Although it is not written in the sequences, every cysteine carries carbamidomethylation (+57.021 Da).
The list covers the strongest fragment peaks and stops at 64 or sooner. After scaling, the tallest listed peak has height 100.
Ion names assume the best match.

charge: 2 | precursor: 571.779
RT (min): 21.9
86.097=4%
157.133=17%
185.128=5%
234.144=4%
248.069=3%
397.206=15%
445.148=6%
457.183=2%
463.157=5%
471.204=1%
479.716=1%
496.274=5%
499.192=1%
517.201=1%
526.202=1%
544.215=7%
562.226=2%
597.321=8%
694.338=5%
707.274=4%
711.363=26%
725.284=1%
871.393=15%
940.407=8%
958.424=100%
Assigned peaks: y2 (234.144), y3 (397.206), y4 (496.274), y5 (597.321), y6 (711.363), y7 (871.393), y8 (958.424), y8^2 (479.716), b2 (185.128), y6-NH3 (694.338), y8-H2O (940.407), y8-NH3^2 (471.204), a2 (157.133), internal SC (248.069), internal SCNT (463.157), immonium L/I (86.097)
Best hit: AISCNTVYSK
Est. probability: 99%
Modified residues: only the fixed ones | Elemental formula: C48H79N13O17S | Calculated mass: 1141.5438 Da | Intensity explained: 90% | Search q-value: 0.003 | Measured neutral mass: 1141.543 Da | Termini: one end was not made by the enzyme | Stretches of unproven order: A1-I2, S9-K10

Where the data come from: The digest was prepared with trypsin. Spectrometer: Q Exactive.